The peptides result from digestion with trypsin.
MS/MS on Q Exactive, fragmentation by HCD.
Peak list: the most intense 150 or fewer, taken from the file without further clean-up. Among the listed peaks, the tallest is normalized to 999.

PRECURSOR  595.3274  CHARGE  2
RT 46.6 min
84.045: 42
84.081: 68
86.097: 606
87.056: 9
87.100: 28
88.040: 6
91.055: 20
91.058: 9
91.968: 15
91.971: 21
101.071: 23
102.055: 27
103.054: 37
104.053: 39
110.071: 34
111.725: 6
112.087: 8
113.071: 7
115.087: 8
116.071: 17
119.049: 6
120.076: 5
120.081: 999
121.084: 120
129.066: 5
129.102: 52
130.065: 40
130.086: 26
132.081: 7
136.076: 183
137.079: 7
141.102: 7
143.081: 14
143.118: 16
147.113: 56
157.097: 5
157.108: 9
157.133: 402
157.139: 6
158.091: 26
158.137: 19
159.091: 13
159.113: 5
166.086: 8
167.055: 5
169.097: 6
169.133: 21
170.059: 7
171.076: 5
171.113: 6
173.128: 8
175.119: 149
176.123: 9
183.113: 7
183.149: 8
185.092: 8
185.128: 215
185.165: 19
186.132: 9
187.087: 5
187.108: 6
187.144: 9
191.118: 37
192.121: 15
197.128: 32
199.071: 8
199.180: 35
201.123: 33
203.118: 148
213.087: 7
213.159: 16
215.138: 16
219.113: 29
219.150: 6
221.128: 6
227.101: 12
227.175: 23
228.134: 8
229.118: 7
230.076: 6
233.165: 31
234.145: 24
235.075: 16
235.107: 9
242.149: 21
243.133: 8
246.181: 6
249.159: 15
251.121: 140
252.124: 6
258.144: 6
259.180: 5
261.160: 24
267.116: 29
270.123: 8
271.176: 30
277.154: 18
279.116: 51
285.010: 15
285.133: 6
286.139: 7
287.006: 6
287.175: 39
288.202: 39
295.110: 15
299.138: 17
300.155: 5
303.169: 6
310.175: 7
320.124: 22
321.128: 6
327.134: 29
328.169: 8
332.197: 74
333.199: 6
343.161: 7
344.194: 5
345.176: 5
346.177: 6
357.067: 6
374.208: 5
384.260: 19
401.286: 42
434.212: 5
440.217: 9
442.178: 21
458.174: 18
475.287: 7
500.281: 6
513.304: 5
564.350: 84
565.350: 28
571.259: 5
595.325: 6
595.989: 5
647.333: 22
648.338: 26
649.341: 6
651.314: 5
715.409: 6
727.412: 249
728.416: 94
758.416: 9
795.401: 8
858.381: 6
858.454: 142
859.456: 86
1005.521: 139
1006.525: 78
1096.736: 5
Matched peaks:
  175.119 y1 +R
  288.202 y2 +L
  401.286 y3 +L
  564.350 y4 +Y
  727.412 y5 +Y
  858.454 y6 +M
  1005.521 y7 +F
  185.128 b2 +AL
  332.197 b3 +F
  157.108 y1-H2O
  158.091 y1-NH3
  271.176 y2-NH3
  384.260 y3-NH3
  157.133 a2
  595.325 prec++
  199.180 int. LL-CO
  227.175 int. LL
  233.165 int. LF-CO
  249.159 int. YL-CO
  251.121 int. FM-CO
  261.160 int. LF
  267.116 int. MY-CO
  277.154 int. YL
  279.116 int. FM
  295.110 int. MY
  299.138 int. YY-CO
  327.134 int. YY
  440.217 int. YYL
  442.178 int. FMY
  458.174 int. MYY
  571.259 int. MYYL
  86.097 imm L/I
  104.053 imm M
  112.087 imm R-NH3
  120.081 imm F
  136.076 imm Y
  87.100 imm L/I isotope
  121.084 imm F isotope
  137.079 imm Y isotope
  158.137 a2 isotope
  176.123 y1 isotope
  186.132 b2 isotope
  252.124 int. FM-CO isotope
  333.199 b3 isotope
  565.350 y4 isotope
  728.416 y5 isotope
  859.456 y6 isotope
  1006.525 y7 isotope
Top hit: ALFMYYLLR [uncertain]; or AIFMYYLLR [uncertain]
Mass alone cannot separate the I and L versions.